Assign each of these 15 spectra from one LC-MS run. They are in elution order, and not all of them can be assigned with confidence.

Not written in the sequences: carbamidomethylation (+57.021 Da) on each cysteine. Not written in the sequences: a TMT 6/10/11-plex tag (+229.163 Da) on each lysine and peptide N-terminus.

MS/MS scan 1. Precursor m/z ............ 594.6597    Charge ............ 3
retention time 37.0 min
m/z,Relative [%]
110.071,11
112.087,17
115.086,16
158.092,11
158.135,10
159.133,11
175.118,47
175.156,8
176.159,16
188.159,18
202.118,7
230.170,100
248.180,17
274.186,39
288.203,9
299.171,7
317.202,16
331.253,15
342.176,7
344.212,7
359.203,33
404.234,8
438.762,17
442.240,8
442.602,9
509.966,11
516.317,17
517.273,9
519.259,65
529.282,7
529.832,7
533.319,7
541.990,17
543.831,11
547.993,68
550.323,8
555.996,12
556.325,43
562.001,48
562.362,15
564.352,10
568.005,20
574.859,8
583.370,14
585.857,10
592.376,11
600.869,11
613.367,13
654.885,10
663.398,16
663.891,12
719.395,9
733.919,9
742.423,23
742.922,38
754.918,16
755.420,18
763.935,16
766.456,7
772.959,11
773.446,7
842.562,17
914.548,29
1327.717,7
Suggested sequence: SSDKPIRT[+79.9663]PSR (firm)
Modifications: phosphorylation on T8; Precursor error: -1.7 ppm; Bond coverage: 7 of 10; Taxon: Homo sapiens
Fragment matches:
- R-NH3 immonium, 112.087
- y1-NH3, 158.092
- y1, 175.118
- tag ion, 230.170
- b1, 317.202
- y3-NH3, 342.176
- y3, 359.203
- b2, 404.234
- b4^2, 438.762
- y4-H3PO4, 442.240
- b3, 519.259
- b6^2, 543.831
- parent-H3PO4^3, 562.001
- y8-H3PO4^2, 583.370
- b7-NH3^2, 613.367
- b8-H3PO4^2, 663.398

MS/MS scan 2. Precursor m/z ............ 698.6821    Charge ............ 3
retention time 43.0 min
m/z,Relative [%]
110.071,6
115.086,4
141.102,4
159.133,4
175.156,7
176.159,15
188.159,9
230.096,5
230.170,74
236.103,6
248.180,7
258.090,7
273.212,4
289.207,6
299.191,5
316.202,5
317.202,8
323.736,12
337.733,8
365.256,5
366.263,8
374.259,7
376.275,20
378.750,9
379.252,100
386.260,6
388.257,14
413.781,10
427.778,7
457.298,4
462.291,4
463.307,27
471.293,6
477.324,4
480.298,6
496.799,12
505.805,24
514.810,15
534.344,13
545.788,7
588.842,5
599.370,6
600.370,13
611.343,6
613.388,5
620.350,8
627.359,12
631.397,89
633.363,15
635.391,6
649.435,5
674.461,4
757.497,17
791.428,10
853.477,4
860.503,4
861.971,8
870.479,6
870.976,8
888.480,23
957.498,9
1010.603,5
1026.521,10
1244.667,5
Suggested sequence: SKT[+79.9663]PSS[+79.9663]PCPASK (good)
Modifications: phosphorylation on T3 and phosphorylation on S6; Precursor error: +0.3 ppm; Bond coverage: 8 of 11; Taxon: Homo sapiens
Fragment matches:
- internal-PC-CO, 230.096
- tag ion, 230.170
- internal-PC, 258.090
- a1, 289.207
- y4^2, 316.202
- b1, 317.202
- b2^2, 337.733
- y1, 376.275
- b3-H3PO4^2, 379.252
- b4-H3PO4^2, 427.778
- y2, 463.307
- b5-H3PO4^2, 471.293
- y3, 534.344
- y4-H2O, 613.388
- y4, 631.397
- b2, 674.461
- b3-H3PO4, 757.497
- y5, 791.428
- y6, 888.480
- y7-H3PO4, 957.498

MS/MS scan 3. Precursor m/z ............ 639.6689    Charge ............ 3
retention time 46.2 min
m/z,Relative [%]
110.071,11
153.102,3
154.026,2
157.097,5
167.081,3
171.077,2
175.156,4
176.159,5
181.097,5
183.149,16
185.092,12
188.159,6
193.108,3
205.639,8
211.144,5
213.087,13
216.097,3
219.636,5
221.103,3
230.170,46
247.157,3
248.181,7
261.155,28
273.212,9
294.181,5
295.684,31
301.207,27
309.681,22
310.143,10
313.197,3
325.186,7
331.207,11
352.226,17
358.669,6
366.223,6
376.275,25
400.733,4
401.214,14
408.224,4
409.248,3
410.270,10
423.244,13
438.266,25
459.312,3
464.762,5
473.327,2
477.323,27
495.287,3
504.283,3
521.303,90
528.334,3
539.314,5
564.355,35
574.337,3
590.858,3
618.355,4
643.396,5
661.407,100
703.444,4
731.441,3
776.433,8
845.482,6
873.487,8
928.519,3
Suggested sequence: AHT[+79.9663]PLNTPDPSTK (firm)
Modifications: phosphorylation on T3; Precursor error: +2.0 ppm; Bond coverage: 10 of 12; Taxon: Homo sapiens
Fragment matches:
- H immonium, 110.071
- internal-PS-CO, 157.097
- internal-PS-H2O, 167.081
- internal-PL-CO, 183.149
- internal-PS, 185.092
- internal-PL, 211.144
- internal-PD, 213.087
- internal-NT, 216.097
- b2^2, 219.636
- tag ion, 230.170
- b3-H3PO4^2, 261.155
- a1, 273.212
- b1, 301.207
- b4-H3PO4^2, 309.681
- b3^2, 310.143
- internal-PLN, 325.186
- y4^2, 331.207
- b4^2, 358.669
- b5-H3PO4^2, 366.223
- y1, 376.275
- a2, 410.270
- b6-H3PO4^2, 423.244
- b2, 438.266
- y2-H2O, 459.312
- y2, 477.323
- b3-H3PO4, 521.303
- y3, 564.355
- b4-H3PO4, 618.355
- y4-H2O, 643.396
- y4, 661.407
- b5-H3PO4, 731.441
- y5, 776.433
- b6-H3PO4, 845.482
- y6, 873.487

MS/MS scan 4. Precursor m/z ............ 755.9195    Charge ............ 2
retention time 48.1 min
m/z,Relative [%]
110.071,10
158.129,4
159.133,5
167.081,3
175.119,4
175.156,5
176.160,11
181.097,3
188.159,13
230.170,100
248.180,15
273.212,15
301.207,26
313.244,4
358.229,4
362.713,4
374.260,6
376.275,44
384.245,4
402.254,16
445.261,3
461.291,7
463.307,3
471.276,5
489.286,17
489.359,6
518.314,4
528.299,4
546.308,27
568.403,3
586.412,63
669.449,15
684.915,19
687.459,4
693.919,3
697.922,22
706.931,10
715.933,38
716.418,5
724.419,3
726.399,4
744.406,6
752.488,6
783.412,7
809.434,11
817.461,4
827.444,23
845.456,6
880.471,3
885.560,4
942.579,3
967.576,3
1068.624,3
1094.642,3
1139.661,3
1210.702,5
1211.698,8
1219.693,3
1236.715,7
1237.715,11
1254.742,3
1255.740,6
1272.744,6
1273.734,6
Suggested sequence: ATSGPTT[+79.9663]PLK (good)
Modifications: phosphorylation on T7; Precursor error: +2.3 ppm; Bond coverage: 8 of 9; Taxon: Homo sapiens
Fragment matches:
- tag ion, 230.170
- a1, 273.212
- b1, 301.207
- a2, 374.260
- y1, 376.275
- b2-H2O, 384.245
- b2, 402.254
- a3, 461.291
- b3-H2O, 471.276
- b3, 489.286
- y2, 489.359
- a4, 518.314
- b4-H2O, 528.299
- b4, 546.308
- y3-H2O, 568.403
- y3, 586.412
- y4-H3PO4, 669.449
- parent-H3PO4^2, 706.931
- a6, 716.418
- b6-H2O, 726.399
- b6, 744.406
- b7-H3PO4, 827.444

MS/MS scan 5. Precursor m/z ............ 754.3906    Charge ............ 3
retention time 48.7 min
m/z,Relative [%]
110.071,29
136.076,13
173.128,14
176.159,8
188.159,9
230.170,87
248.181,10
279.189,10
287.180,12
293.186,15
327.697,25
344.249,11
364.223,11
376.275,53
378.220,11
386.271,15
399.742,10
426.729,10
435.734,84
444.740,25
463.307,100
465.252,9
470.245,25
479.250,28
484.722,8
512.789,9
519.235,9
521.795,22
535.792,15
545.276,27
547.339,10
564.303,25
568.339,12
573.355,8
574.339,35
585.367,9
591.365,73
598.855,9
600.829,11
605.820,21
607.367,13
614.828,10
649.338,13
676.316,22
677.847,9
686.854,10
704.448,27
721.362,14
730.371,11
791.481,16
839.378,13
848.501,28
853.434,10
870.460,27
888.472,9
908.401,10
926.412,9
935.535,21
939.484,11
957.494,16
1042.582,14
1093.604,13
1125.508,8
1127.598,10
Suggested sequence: RAQS[+79.9663]TDSLGTSGSLQSK (good) or RAQST[+79.9663]DSLGTSGSLQSK (speculative)
Modifications: phosphorylation on S4; Precursor error: +1.5 ppm; Bond coverage: 11 of 16; Taxon: Homo sapiens
Fragment matches for the first candidate:
- tag ion, 230.170
- y3-H2O^2, 287.180
- b3^2, 293.186
- b4-H3PO4^2, 327.697
- y1, 376.275
- b5-H3PO4^2, 378.220
- b1, 386.271
- b6-H3PO4^2, 435.734
- y2, 463.307
- b7-H3PO4^2, 479.250
- b6^2, 484.722
- b7-H2O^2, 519.235
- b8-H3PO4^2, 535.792
- b9-H3PO4^2, 564.303
- b3-NH3, 568.339
- y3-H2O, 573.355
- y3-NH3, 574.339
- b3, 585.367
- y3, 591.365
- b10-H3PO4^2, 614.828
- b12-H3PO4^2, 686.854
- y4, 704.448
- b13-H3PO4^2, 730.371
- y5, 791.481
- y6, 848.501
- b6-H3PO4, 870.460
- y7, 935.535
- b7-H3PO4, 957.494
- y9, 1093.604
- b9-H3PO4, 1127.598

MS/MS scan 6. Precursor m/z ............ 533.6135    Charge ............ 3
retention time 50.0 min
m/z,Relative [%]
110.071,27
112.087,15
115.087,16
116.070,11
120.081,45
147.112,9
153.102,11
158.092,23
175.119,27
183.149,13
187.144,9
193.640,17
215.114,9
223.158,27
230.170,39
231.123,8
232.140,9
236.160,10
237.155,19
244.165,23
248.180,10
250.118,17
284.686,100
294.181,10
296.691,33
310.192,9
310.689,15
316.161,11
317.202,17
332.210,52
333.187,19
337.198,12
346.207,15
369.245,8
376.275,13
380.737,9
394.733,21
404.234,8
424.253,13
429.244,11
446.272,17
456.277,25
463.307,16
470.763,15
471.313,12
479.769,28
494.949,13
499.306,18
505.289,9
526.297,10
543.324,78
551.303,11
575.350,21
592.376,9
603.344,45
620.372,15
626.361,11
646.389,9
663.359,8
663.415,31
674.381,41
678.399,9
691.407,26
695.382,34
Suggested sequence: RSFAPST[+79.9663]PLTGR (fair) or RSFAPS[+79.9663]TPLTGR (speculative)
Taxon: Homo sapiens
Fragment matches for the first candidate:
- R-NH3 immonium, 112.087
- F immonium, 120.081
- y1-NH3, 158.092
- y1, 175.119
- b1^2, 193.640
- y2-NH3, 215.114
- tag ion, 230.170
- y2, 232.140
- b2^2, 237.155
- b3^2, 310.689
- y3-NH3, 316.161
- y3, 333.187
- b4^2, 346.207
- b5^2, 394.733
- y4-NH3, 429.244
- y4, 446.272
- b2-NH3, 456.277
- b7-H3PO4^2, 479.769
- y5-NH3, 526.297
- y5, 543.324
- a3, 592.376
- b3-NH3, 603.344
- b3, 620.372
- y6-H3PO4, 626.361
- a4, 663.415
- b4-NH3, 674.381
- b4, 691.407

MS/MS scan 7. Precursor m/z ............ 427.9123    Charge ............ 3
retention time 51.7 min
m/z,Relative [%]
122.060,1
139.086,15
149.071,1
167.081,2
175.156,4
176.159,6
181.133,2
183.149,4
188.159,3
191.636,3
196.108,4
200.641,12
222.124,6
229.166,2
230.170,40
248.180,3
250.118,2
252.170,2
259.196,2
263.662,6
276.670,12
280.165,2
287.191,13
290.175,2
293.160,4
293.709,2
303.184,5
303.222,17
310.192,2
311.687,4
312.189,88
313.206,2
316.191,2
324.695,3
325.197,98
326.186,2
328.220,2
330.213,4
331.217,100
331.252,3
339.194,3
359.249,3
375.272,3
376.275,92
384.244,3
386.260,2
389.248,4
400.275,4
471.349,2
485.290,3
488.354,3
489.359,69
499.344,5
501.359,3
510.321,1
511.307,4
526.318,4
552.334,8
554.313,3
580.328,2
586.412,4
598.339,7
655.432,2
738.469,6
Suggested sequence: TPTS[+79.9663]PLK (fair) or TPT[+79.9663]SPIK (speculative)
Fragment matches for the first candidate:
- tag ion, 230.170
- y3^2, 293.709
- a1, 303.222
- y4-H3PO4^2, 328.220
- b1, 331.217
- y1-NH3, 359.249
- y1, 376.275
- a2, 400.275
- y2-H2O, 471.349
- y2, 489.359
- b3-H2O, 511.307
- y3, 586.412
- b4-H3PO4, 598.339
- y4-H3PO4, 655.432

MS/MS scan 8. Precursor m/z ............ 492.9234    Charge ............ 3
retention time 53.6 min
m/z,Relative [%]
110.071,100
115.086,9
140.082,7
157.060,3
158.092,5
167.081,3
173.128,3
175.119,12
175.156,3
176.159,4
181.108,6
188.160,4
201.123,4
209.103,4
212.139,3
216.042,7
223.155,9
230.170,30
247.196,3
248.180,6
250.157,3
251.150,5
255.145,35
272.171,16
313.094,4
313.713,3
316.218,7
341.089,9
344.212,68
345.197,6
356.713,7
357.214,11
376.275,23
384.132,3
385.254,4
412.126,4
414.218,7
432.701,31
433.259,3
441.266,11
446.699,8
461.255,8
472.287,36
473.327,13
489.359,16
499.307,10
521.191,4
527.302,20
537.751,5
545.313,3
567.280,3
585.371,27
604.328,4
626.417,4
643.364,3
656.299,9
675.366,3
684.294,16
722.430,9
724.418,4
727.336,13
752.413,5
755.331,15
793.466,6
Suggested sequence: NPY[+79.9663]AHISIPR (firm)
Modifications: phosphorylation on Y3; Precursor error: -0.4 ppm; Bond coverage: 9 of 9; Taxon: Homo sapiens
Fragment matches:
- H immonium, 110.071
- y1-NH3, 158.092
- internal-IS-CO, 173.128
- y1, 175.119
- internal-AH-CO, 181.108
- internal-IS, 201.123
- internal-AH, 209.103
- Y(ph) immonium, 216.042
- internal-HI-CO, 223.155
- tag ion, 230.170
- internal-HI, 251.150
- y2-NH3, 255.145
- y2, 272.171
- internal-PY[+79.9663]-CO, 313.094
- a1, 316.218
- internal-PY[+79.9663], 341.089
- b1, 344.212
- y3, 385.254
- internal-PY[+79.9663]A, 412.126
- b2, 441.266
- b5^2, 446.699
- y4, 472.287
- b7-H2O^2, 537.751
- y9^2, 567.280
- y5, 585.371
- a3, 656.299
- b3, 684.294
- y6, 722.430
- a4, 727.336
- b4, 755.331
- y7, 793.466

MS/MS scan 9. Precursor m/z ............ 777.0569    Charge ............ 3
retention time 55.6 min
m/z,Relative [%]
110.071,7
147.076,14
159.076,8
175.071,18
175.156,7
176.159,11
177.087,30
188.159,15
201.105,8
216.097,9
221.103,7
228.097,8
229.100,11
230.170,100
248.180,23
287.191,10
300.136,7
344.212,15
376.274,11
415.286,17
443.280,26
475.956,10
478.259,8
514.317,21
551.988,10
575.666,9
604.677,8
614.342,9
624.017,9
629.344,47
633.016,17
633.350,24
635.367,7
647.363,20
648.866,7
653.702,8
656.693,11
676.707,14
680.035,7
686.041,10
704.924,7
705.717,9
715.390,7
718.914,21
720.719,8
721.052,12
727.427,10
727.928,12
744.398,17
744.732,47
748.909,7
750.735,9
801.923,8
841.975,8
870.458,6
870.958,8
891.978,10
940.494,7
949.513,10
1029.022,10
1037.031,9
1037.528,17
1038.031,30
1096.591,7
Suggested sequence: GGVADS[+79.9663]RELKPMASGASSA (fair) or GGVADSRELKPMAS[+79.9663]GASSA (speculative)
Taxon: Homo sapiens
Fragment matches for the first candidate:
- y2-H2O, 159.076
- y2, 177.087
- internal-ASG, 216.097
- tag ion, 230.170
- b1, 287.191
- internal-PMA, 300.136
- b2, 344.212
- a3, 415.286
- b3, 443.280
- b4, 514.317
- b5, 629.344
- b10-H3PO4^2, 727.427
- b10-H3PO4^2 M+1, 727.928
- parent-H3PO4^3, 744.398
- y14-H3PO4^2, 801.923
- b9-H3PO4, 1096.591

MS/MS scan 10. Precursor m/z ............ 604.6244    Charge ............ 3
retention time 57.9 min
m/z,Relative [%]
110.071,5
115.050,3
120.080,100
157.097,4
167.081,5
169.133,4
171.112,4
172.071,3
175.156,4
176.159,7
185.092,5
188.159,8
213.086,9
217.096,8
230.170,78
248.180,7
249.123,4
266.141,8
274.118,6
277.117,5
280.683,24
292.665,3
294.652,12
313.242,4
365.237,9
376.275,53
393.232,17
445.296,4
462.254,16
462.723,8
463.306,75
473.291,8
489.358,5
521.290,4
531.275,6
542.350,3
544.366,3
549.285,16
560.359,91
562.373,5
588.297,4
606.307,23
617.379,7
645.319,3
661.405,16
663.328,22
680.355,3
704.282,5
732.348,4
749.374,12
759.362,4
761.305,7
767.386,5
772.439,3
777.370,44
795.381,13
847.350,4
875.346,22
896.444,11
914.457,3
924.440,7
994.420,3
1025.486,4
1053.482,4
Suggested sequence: YS[+79.9663]SGGNFETPSK (fair) or YSS[+79.9663]GGNFETPSK (speculative)
Taxon: Homo sapiens
Fragment matches for the first candidate:
- internal-GG, 115.050
- F immonium, 120.080
- internal-PS-CO, 157.097
- internal-PS-H2O, 167.081
- internal-GN, 172.071
- internal-PS, 185.092
- tag ion, 230.170
- internal-FE-CO, 249.123
- internal-FE, 277.117
- y3^2, 280.683
- a1, 365.237
- y1, 376.275
- b1, 393.232
- y2-H2O, 445.296
- b2-H3PO4, 462.254
- y2, 463.306
- y3-H2O, 542.350
- b3-H3PO4, 549.285
- y3, 560.359
- b4-H3PO4, 606.307
- y4, 661.405
- b5-H3PO4, 663.328
- b4, 704.282
- b5, 761.305
- y5-H2O, 772.439
- b6-H3PO4, 777.370
- a6, 847.350
- b6, 875.346
- b7-H3PO4, 924.440
- b8-H3PO4, 1053.482

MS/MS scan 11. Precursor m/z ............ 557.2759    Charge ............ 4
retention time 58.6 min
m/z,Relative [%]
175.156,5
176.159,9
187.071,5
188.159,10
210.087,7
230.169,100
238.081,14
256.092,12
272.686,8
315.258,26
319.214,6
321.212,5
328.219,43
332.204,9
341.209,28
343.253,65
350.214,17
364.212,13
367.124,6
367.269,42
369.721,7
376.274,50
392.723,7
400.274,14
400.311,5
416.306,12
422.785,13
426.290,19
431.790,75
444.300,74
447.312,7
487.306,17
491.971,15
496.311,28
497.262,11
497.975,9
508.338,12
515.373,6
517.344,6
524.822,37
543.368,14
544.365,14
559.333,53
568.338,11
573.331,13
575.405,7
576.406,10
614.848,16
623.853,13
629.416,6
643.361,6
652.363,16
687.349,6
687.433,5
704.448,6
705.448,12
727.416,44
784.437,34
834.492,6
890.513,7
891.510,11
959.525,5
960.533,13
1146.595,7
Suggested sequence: LTVS[+79.9663]DGES[+79.9663]GEEKK (firm)
Modifications: phosphorylation on S4 and phosphorylation on S8; Precursor error: -4.2 ppm; Bond coverage: 8 of 12; Taxon: Homo sapiens
Fragment matches:
- internal-GE, 187.071
- tag ion, 230.169
- a1, 315.258
- b1, 343.253
- y5^3, 350.214
- y2^2, 367.269
- y1, 376.274
- a2, 416.306
- y3-H2O^2, 422.785
- b2-H2O, 426.290
- y3^2, 431.790
- b2, 444.300
- y4-H2O^2, 487.306
- y4^2, 496.311
- a3, 515.373
- y5^2, 524.822
- b3, 543.368
- y6-H3PO4^2, 559.333
- y7-H3PO4^2, 623.853
- y8-H3PO4^2, 652.363
- b5-H3PO4, 727.416
- b6-H3PO4, 784.437

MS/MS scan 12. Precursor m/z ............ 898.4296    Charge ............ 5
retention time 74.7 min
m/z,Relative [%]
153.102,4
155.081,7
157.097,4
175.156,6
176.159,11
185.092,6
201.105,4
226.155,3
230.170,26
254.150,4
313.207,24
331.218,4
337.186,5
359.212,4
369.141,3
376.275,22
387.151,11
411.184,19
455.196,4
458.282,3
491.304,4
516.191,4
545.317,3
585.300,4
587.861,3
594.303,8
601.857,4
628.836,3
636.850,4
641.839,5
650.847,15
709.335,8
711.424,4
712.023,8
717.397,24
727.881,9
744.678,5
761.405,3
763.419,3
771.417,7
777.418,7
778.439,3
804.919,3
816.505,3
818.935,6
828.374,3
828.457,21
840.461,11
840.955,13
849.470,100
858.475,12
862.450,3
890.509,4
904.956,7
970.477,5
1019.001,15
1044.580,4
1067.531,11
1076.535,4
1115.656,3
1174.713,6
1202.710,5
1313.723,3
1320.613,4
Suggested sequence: T[+79.9663]PPRDLPTIPGVTSPSSDEPPMEASQSHLRNS[+79.9663]PEDK (tentative) or T[+79.9663]PPRDLPTIPGVTSPSSDEPPMEASQS[+79.9663]HLRNSPEDK (speculative) or T[+79.9663]PPRDLPTIPGVTSPSSDEPPMEAS[+79.9663]QSHLRNSPEDK (speculative)
Taxon: Homo sapiens
Fragment matches for the first candidate:
- tag ion, 230.170
- internal-PGV, 254.150
- y1, 376.275
- internal-PSSD, 387.151
- b1, 411.184
- internal-EPPM, 455.196
- y2, 491.304
- internal-PSSDE, 516.191
- b8-H3PO4^2, 545.317
- b8-H2O^2, 585.300
- b8^2, 594.303
- b9-H3PO4^2, 601.857
- b9-H2O^2, 641.839
- b9^2, 650.847
- y4, 717.397
- b11^2, 727.881
- y17^3, 744.678
- b12^2, 777.418
- b5-H3PO4, 778.439
- y12-H3PO4^2, 804.919
- b13-H2O^2, 818.935
- b14-H2O^2, 862.450
- y14-H3PO4^2, 904.956
- y15-H3PO4^2, 970.477
- y16-H3PO4^2, 1019.001
- y17-H3PO4^2, 1067.531
- b9-H3PO4, 1202.710

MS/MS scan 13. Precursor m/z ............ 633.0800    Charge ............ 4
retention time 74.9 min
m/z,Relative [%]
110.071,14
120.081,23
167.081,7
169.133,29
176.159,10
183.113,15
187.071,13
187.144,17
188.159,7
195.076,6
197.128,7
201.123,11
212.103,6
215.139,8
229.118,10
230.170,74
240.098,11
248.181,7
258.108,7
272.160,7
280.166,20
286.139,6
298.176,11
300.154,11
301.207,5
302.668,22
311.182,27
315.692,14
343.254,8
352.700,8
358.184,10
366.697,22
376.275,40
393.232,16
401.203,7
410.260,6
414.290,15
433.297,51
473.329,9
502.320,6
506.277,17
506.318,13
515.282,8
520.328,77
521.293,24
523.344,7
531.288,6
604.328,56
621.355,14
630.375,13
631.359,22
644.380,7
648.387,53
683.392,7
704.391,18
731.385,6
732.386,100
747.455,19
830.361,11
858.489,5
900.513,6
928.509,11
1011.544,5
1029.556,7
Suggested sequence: YQT[+79.9663]QPVTLGEVEQVQSGK (firm)
Modifications: phosphorylation on T3; Precursor error: -0.8 ppm; Bond coverage: 8 of 17; Taxon: Homo sapiens
Fragment matches:
- internal-PV-CO, 169.133
- internal-VT-H2O, 183.113
- internal-GE, 187.071
- internal-TL-CO, 187.144
- internal-PV, 197.128
- internal-VT, 201.123
- internal-TL, 215.139
- internal-EV, 229.118
- tag ion, 230.170
- internal-EQ-H2O, 240.098
- internal-EQ, 258.108
- internal-TLG, 272.160
- internal-PVT-H2O, 280.166
- internal-GEV, 286.139
- internal-PVT, 298.176
- internal-LGE, 300.154
- y4-H2O^2, 315.692
- y1, 376.275
- b1, 393.232
- internal-TLGE, 401.203
- y2, 433.297
- y3-H2O, 502.320
- y3, 520.328
- b2, 521.293
- b3-H3PO4, 604.328
- y4-H2O, 630.375
- y4-NH3, 631.359
- y4, 648.387
- b4-H3PO4, 732.386
- y5, 747.455
- b4, 830.361
- y6-NH3, 858.489
- b6-H3PO4, 928.509
- b7-H3PO4, 1029.556

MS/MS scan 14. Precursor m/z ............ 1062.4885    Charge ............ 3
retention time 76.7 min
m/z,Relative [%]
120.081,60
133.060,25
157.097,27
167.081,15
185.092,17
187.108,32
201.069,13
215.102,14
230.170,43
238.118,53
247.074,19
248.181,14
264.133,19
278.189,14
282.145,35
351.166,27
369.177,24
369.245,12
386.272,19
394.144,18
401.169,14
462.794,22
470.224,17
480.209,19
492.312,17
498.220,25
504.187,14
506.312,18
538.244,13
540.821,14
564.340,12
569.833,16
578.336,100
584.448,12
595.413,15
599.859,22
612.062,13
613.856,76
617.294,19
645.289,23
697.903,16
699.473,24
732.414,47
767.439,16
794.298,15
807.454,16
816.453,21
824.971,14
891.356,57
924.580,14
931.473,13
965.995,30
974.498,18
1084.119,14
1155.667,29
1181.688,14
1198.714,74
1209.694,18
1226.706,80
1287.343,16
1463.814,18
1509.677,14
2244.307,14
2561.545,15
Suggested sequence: RLLSPAGSSGAPAS[+79.9663]PACSSPPSSEFMDVN (good)
Modifications: phosphorylation on S14; Precursor error: +0.9 ppm; Bond coverage: 8 of 28; Taxon: Homo sapiens
Fragment matches:
- F immonium, 120.081
- y1, 133.060
- internal-SP-CO, 157.097
- internal-SP-H2O, 167.081
- internal-SP, 185.092
- y2-NH3, 215.102
- tag ion, 230.170
- internal-MD, 247.074
- internal-SPP-H2O, 264.133
- internal-SPP, 282.145
- internal-SSPP, 369.177
- b1, 386.272
- internal-FMD, 394.144
- internal-PSSE, 401.169
- b7^2, 462.794
- internal-PPSSE, 498.220
- internal-PAS[+79.9663]PA, 504.187
- b8^2, 506.312
- b9-H2O^2, 540.821
- b10^2, 578.336
- a3, 584.448
- b3-NH3, 595.413
- b11^2, 613.856
- internal-PPSSEF, 645.289
- b13^2, 697.903
- b4, 699.473
- b14-H3PO4^2, 732.414
- b16-H3PO4^2, 816.453
- b7, 924.580
- b10, 1155.667
- a11, 1198.714
- b11-NH3, 1209.694
- b11, 1226.706
- b14-H3PO4, 1463.814

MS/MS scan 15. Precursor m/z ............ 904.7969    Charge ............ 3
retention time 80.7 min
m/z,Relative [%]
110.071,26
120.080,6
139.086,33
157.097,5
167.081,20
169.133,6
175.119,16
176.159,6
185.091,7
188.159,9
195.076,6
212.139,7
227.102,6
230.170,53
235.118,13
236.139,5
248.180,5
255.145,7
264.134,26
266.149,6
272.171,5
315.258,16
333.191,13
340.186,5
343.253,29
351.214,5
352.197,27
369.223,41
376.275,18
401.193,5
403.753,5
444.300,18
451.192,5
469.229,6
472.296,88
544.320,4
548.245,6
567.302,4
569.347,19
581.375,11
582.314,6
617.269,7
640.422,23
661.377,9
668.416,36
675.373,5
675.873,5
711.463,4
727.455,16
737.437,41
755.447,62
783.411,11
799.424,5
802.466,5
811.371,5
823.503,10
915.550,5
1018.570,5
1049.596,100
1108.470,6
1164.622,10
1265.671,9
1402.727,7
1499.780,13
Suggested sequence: LEPVSPPS[+79.9663]PPHTDPELELVPPR (firm)
Modifications: phosphorylation on S8; Precursor error: -3.2 ppm; Bond coverage: 15 of 21; Taxon: Homo sapiens
Fragment matches:
- H immonium, 110.071
- internal-SP-CO, 157.097
- internal-SP-H2O, 167.081
- y1, 175.119
- internal-SP, 185.091
- internal-EP, 227.102
- tag ion, 230.170
- internal-PH, 235.118
- y2-NH3, 255.145
- y2, 272.171
- a1, 315.258
- internal-PEL, 340.186
- b1, 343.253
- y3-H2O, 351.214
- y3-NH3, 352.197
- y3, 369.223
- a2, 444.300
- internal-PHTD, 451.192
- internal-PELE, 469.229
- b2, 472.296
- internal-PPHTD, 548.245
- b3, 569.347
- y5, 581.375
- internal-PELEL, 582.314
- a4, 640.422
- b4, 668.416
- b11-H3PO4^2, 675.373
- b11-H3PO4^2 M+1, 675.873
- a5, 727.455
- b5-H2O, 737.437
- b5, 755.447
- b13-H3PO4^2, 783.411
- y7, 823.503
- b8-H3PO4, 1018.570
- y9, 1049.596
- y10, 1164.622
- y11, 1265.671
- y12, 1402.727
- y13, 1499.780

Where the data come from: The sample analysed here came from Homo sapiens. Experimental condition: material: biliary tract cancer cells; strain: KKU-213; time: 30 min; extract: Fe(III)-IMAC phosphopeptide enrichment. Protein digestion was performed with trypsin. MS/MS acquired on Q Exactive.